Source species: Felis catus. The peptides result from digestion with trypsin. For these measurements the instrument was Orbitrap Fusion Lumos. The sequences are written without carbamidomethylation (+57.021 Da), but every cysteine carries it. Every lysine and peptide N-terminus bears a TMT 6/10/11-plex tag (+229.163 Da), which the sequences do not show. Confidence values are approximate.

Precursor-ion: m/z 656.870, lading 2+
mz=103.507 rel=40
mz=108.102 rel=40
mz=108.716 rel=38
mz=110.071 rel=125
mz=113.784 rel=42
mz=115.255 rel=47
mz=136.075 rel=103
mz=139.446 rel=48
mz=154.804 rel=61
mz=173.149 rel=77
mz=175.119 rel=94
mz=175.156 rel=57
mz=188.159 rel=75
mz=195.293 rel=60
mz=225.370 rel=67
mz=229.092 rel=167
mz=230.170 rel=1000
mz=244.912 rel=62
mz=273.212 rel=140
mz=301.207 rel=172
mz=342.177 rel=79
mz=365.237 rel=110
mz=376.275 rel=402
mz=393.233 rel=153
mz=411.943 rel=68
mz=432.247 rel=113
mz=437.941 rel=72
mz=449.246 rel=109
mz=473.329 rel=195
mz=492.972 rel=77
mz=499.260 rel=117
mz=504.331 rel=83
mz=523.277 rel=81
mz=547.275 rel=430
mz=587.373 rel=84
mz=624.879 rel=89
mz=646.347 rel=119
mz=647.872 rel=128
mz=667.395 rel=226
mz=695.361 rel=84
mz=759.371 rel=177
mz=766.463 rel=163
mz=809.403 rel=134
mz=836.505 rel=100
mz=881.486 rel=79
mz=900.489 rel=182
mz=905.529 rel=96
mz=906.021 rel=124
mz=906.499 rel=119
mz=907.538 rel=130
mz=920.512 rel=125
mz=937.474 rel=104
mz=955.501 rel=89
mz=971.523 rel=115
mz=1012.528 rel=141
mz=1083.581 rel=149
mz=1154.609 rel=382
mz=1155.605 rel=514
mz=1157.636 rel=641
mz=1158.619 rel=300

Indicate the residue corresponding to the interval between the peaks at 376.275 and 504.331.
Gap of 128.056 observed, consistent with residue mass 128.059 for glutamine (Q).

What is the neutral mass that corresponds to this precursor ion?
Applying (m/z − 1.00728) × 2 yields 1311.725 Da.

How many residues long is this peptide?
7 residues.

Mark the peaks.
376.275 y1 +K, 504.331 y2 +Q, 667.395 y3 +Y, 766.463 y4 +V, 881.486 y5 +D, 1012.528 y6 +M, 301.207 b1 +A, 432.247 b2 +M, 547.275 b3 +D, 646.347 b4 +V, 809.403 b5 +Y, 937.474 b6 +Q, 273.212 a1, 647.872 precursor-H2O(2+), 136.075 immonium Y, 230.170 whole tag

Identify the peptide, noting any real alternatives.
AMDVYQK
Match confidence: 99%
Other contenders: none

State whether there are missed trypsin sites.
No missed sites.